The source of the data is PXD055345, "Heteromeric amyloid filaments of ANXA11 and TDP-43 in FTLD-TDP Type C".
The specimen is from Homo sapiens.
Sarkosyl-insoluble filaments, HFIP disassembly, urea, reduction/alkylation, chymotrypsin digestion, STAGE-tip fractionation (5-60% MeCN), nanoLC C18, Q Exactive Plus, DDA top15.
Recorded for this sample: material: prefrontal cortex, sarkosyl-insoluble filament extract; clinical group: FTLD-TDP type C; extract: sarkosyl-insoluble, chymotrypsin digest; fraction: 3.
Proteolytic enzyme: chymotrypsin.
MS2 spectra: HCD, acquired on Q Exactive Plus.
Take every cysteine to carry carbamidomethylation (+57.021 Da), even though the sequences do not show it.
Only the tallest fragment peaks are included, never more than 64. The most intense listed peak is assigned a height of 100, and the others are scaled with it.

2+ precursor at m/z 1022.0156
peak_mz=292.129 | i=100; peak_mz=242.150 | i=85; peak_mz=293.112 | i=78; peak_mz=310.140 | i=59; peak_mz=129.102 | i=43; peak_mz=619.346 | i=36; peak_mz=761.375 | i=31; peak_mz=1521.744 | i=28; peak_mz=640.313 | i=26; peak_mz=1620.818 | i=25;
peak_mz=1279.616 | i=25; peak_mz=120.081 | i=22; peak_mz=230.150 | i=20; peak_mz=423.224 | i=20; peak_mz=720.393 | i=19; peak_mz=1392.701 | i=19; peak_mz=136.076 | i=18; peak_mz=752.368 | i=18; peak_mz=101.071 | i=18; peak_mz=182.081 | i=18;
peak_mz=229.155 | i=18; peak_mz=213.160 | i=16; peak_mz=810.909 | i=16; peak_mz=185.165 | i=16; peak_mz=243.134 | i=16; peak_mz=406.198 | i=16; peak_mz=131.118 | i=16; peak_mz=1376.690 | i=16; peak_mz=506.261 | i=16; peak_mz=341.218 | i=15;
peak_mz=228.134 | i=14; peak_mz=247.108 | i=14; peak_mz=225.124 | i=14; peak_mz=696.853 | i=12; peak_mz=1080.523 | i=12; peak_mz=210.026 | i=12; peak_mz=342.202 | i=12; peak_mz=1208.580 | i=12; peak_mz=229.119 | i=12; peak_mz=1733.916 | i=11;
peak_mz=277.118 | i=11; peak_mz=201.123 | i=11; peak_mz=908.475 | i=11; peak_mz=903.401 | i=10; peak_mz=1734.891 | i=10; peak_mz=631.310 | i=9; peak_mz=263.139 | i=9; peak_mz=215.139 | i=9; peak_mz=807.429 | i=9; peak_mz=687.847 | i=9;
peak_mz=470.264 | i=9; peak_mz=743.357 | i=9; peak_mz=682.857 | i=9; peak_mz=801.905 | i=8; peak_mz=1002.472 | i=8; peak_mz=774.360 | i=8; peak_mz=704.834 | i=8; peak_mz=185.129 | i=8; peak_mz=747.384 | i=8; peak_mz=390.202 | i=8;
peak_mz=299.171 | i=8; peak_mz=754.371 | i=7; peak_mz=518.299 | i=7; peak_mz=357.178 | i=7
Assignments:
mz,ion
182.08,y1
310.14,y2
423.22,y3
230.15,b2
506.26,b4
619.35,b5
720.39,b6
807.43,b7
908.48,b8
1080.52,b10
1208.58,b11
1279.62,b12
640.31,b12^2
1392.70,b13
696.85,b13^2
1521.74,b14
761.38,b14^2
1620.82,b15
810.91,b15^2
292.13,y2-H2O
293.11,y2-NH3
406.20,y3-NH3
631.31,b12-H2O^2
687.85,b13-H2O^2
752.37,b14-H2O^2
801.91,b15-H2O^2
185.13,AL internal
185.17,VL-CO internal
201.12,EV-CO internal
213.16,VL internal
215.14,IT internal
225.12,EI-H2O internal
229.12,EV internal
242.15,LQ internal
243.13,EI internal
277.12,FE internal
341.22,VLQ internal
342.20,LEV internal
390.20,FEI internal
470.26,EVLQ internal
518.30,KFEI internal
101.07,immonium Q
120.08,immonium F
136.08,immonium Y
Ranking:
#1 TKFEITSTGDQALEVLQY (0.99)
Mods: none | Chemical formula: C91H143N21O32 | Calculated mass: 2042.0208 Da | Precursor mass error: -2.0 ppm | Backbone bonds with an ion: 14 of 17 | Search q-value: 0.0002 | Protein: Pyruvate dehydrogenase phosphatase regulatory subunit, mitochondrial (PDPR, Q8NCN5) | Location: 530-547 | Neutral mass: 2042.017 Da